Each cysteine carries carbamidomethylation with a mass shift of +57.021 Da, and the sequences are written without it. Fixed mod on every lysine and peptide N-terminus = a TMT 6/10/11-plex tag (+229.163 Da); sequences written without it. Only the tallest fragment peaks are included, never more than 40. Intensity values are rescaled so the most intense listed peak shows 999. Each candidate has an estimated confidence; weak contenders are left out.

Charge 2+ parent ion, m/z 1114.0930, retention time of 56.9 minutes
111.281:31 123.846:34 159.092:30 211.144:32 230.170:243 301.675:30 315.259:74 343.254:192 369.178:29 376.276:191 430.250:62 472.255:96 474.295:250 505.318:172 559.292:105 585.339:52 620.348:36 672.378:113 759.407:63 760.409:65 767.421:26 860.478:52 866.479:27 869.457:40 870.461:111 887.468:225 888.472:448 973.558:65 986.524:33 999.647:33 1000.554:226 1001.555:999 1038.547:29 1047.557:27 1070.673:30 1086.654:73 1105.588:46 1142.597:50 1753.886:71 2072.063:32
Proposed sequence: IMPTENAVFEVFDEK, 0.99
Theoretical neutral mass: 2226.1648 Da | Mass error: +3.0 ppm | Matched intensity: 31% | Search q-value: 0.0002 | Residues whose order the peaks leave open: P3-A7, F9-E10
Marked peaks: 474.295 b2+; 230.170 cleaved tag; 343.254 b1+; 376.276 y1+; 505.318 y2+; 315.259 a1+; 1753.886 y13+; 1142.597 y7+; 1105.588 precursor-NH3++; 620.348 y3+; 986.524 b7+; 866.479 y5+; 767.421 y4+

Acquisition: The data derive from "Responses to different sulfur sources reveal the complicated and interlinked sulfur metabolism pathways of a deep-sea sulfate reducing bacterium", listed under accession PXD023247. The sample is from Oceanidesulfovibrio marinus. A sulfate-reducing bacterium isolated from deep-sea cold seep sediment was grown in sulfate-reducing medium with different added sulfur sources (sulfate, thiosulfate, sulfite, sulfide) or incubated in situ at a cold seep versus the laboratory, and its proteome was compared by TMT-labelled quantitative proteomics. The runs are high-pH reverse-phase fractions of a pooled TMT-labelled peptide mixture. Sample details: run type: fraction series; strain: CS1; material: cells. Protein cleavage by trypsin. MS instrument: Q Exactive Plus | fragmentation: HCD.